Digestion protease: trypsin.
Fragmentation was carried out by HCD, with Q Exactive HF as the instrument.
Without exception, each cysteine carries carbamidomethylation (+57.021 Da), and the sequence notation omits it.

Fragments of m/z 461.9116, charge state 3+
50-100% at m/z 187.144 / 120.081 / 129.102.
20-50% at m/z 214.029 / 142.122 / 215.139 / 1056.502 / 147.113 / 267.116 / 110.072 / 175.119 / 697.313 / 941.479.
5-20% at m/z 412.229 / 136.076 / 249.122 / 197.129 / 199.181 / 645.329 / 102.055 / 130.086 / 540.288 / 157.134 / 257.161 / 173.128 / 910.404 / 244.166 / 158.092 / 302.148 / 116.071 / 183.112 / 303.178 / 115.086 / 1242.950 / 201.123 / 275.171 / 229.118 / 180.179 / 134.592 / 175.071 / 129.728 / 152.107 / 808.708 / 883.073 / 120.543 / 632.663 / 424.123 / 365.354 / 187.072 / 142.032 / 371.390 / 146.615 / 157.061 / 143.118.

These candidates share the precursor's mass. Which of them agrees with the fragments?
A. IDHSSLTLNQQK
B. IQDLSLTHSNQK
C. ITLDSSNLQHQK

Choice C (ITLDSSNLQHQK).

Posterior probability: 0.99
Assigned peaks: immonium H at 110.072; y1-H2O at 129.102; y1-NH3 at 130.086; y1 at 147.113; a2 at 187.144; b2-H2O at 197.129; b2 at 215.139; y2-H2O at 257.161; y2 at 275.171; y3 at 412.229; y4 at 540.288; y8 at 941.479; y9 at 1056.502